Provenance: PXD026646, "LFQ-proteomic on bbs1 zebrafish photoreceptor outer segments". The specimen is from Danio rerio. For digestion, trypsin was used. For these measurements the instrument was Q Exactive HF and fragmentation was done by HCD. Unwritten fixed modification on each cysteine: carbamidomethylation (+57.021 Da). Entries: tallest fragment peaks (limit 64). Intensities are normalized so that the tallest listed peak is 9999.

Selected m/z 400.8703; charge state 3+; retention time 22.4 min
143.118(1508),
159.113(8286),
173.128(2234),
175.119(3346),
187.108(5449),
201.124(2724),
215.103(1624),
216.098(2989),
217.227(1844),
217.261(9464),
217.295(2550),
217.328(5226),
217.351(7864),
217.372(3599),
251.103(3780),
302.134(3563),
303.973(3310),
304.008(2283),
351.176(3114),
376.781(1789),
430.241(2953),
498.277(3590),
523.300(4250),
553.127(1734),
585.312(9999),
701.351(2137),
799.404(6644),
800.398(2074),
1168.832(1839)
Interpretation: SQSVDVSSVHR - secure, 99%
Modifications: none; Monoisotopic mass: 1199.5895 Da; Precursor mass error: -0.3 ppm; Share of listed intensity explained: 27%; Bonds covered: 5 of 10; Source protein: Calcium/calmodulin-dependent protein kinase 1Db (camk1db, B5MF72); Measured neutral mass: 1199.589 Da; Order taken from the database: S1-Q2, S3-V4, D5-V6, S8-H10
Ion assignments:
175.119: y1
216.098: b2
302.134: int. SVD
498.277: y4
585.312: y5
799.404: y7